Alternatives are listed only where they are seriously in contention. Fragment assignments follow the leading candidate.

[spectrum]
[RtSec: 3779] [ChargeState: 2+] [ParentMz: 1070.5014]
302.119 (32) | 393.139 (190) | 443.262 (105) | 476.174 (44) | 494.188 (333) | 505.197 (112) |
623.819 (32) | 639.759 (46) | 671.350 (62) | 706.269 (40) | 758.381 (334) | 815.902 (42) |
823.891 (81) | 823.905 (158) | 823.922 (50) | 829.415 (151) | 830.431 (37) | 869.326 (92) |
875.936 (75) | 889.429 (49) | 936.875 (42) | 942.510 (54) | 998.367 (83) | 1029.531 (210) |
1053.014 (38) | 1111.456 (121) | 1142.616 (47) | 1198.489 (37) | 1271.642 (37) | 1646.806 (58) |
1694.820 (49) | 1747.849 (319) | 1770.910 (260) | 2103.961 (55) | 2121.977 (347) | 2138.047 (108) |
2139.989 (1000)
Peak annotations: y4 (443.262), y6 +NN (671.350), y7 +S (758.381), y8 +A (829.415), y9 +L (942.510), y10 +S (1029.531), y11 +I (1142.616), y12 +E (1271.642), y15 +PDY (1646.806), y15++ (823.905), y16 +T (1747.849), b3 +[Carbamidomethyl]-DGY (393.139), b4 +T (494.188), b6 +PD (706.269), b7 +Y (869.326), b8 +E (998.367), b9 +I (1111.456), b10 +S (1198.489), b4-H2O (476.174), precursor (2139.989), internal PDYE (505.197)
Matches:
1. [Carbamidomethyl]-DGYTPDYEISLASNNPQAK	70%
Observed mass: 2138.988 Da

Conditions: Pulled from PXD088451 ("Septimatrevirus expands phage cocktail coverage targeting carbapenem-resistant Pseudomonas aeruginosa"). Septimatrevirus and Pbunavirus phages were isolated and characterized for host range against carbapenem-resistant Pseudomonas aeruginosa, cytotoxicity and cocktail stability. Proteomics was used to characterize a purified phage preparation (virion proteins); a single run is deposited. Proteins were subjected to digestion with trypsin. Instrument: timsTOF HT.